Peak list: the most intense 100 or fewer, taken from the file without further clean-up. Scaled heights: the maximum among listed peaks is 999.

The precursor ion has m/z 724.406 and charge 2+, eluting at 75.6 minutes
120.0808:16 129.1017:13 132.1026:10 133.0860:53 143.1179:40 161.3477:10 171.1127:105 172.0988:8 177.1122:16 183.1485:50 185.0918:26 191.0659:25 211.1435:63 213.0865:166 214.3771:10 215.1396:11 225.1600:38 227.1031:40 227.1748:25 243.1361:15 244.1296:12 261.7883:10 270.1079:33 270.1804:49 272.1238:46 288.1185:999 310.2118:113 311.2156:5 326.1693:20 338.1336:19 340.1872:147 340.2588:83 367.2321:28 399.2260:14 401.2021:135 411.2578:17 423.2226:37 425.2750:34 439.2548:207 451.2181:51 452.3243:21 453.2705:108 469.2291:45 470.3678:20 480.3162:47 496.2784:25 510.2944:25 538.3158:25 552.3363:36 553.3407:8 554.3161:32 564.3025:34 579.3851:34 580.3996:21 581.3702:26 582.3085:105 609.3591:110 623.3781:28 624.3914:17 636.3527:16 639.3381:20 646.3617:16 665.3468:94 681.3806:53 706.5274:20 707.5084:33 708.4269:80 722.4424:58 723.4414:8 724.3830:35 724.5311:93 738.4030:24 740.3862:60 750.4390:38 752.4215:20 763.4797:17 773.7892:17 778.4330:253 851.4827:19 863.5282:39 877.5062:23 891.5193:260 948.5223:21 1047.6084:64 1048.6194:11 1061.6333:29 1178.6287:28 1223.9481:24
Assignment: GIVPIVEPEILPDG (prob. 0.99)
Mods: none
Chemical formula: C67H110N14O21
Intensity explained: 50%
Bonds covered: 9 of 13
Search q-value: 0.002
Measured neutral mass: 1446.797 Da
Order not shown by the fragments: G1-I2, P8-I10, D13-G14
Peak identities: 191.0659 (y(2) +DG), 288.1185 (y(3) +P), 401.2021 (y(4) +L), 740.3862 (y(7) +PEI), 1178.6287 (y(11)), 171.1127 (b(2) +GI), 270.1804 (b(3) +V), 367.2321 (b(4) +P), 480.3162 (b(5) +I), 579.3851 (b(6) +V), 708.4269 (b(7) +E), 1047.6084 (b(10) +PEI), 270.1079 (y(3)-H2O), 496.2784 (y(5)-H2O), 143.1179 (a(2)), 452.3243 (a(5)), 310.2118 (IVP internal), 326.1693 (VEP internal), 340.1872 (PEI internal), 439.2548 (PIVE internal), 453.2705 (PEIL internal), 469.2291 (EPEI internal), 665.3468 (PIVEPE internal), 311.2156 (IVP internal M+1), 1048.6194 (b(10) M+1)

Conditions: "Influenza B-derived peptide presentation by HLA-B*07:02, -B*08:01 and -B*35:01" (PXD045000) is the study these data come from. Source organism: Homo sapiens. Experimental condition: strain: C1R.B*07:02; material: B-lymphoblastoid cells; genotype: transfected with HLA-B*07:02; treatment: uninfected; extract: HLA class I peptides immunopurified with W6/32 antibody; fraction: pool 1. Digestion protocol: none (no protease). The spectra were recorded on Q Exactive.